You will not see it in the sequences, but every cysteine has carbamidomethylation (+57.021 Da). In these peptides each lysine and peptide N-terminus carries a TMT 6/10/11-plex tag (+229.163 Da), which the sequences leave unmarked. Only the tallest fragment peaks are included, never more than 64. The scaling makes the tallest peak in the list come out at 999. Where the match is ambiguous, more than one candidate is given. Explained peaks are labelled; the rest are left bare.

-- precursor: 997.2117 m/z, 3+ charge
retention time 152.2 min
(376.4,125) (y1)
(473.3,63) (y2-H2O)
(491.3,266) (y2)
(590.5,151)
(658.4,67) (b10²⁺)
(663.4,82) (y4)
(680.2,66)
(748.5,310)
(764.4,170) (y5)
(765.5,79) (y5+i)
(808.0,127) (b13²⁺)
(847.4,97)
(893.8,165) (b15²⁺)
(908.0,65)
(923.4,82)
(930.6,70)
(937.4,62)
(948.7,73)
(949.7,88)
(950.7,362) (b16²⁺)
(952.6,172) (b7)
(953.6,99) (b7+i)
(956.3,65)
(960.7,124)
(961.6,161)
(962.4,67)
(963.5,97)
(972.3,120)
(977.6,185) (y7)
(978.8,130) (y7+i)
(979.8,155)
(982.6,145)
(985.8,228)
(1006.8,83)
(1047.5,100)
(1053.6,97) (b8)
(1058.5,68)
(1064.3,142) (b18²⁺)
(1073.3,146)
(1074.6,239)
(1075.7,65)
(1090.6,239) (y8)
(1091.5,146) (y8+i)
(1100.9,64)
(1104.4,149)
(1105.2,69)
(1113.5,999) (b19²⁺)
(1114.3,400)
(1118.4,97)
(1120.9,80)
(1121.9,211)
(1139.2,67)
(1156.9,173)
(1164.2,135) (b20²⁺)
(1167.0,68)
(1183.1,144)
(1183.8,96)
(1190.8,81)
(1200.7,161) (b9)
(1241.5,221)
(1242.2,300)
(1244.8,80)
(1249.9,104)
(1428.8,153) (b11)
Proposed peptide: GVPQIEVTFDIDAN[+0.9840]GILNVTATDK
ID confidence: medium
Alternative assignments: n/a

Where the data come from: Material from Homo sapiens was analysed. Proteolysis was carried out with trypsin. The instrument was Orbitrap Fusion, and the fragmentation method was CID. Fragments were measured at unit resolution, so match them within 0.5 m/z.